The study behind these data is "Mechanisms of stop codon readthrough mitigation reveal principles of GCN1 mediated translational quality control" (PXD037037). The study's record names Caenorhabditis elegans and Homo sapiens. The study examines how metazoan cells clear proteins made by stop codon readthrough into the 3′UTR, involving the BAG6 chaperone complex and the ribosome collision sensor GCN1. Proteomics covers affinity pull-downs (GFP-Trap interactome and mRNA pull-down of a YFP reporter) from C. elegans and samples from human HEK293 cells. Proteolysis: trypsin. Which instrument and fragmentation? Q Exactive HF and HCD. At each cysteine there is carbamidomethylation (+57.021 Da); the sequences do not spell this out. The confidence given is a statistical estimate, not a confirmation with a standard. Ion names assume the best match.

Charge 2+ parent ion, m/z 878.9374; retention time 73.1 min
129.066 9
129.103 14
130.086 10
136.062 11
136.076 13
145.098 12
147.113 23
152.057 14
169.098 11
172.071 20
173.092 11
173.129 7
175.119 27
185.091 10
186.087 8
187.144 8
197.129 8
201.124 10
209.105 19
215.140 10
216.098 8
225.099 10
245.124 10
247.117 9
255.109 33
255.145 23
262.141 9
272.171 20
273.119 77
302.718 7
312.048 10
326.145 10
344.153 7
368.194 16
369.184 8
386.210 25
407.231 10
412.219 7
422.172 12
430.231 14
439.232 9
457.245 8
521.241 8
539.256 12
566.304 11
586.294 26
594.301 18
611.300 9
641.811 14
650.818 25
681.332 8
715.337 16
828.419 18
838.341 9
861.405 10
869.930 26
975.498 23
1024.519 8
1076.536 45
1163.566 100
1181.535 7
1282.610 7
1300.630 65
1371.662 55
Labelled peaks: 1163.57 -> y10, 273.12 -> b3, 1300.63 -> y11, 1371.66 -> b13, 1076.54 -> y9, 255.11 -> b3-H2O, 175.12 -> y1, 586.29 -> y5, 869.93 -> prec-H2O++, 650.82 -> y11++, 975.50 -> y8, 255.15 -> y2-NH3, 272.17 -> y2, 172.07 -> b2, 209.11 -> int. AH, 594.30 -> b6, 828.42 -> y7, 368.19 -> b4-H2O, 715.34 -> y6, 641.81 -> y11-H2O++, 566.30 -> a6, 215.14 -> int. TI, 326.15 -> int. HST, 225.10 -> int. HS, 245.12 -> a3, 439.23 -> b5-H2O, 457.25 -> b5, 187.14 -> int. TI-CO, 1024.52 -> b10-H2O, 681.33 -> b7, 197.13 -> int. TI-H2O, 216.10 -> int. NT, 1282.61 -> y11-H2O
Possible peptides:
* GNTIAHSTFLEAENPR, firm
Modified residues: none
Monoisotopic mass: 1755.8540 Da
Error: +3.5 ppm
Bonds covered: 12 of 15
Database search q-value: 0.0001
Species: Caenorhabditis elegans
Neutral mass: 1755.860 Da
Order not shown by the fragments: G1-N2, I4-A5, A12-E13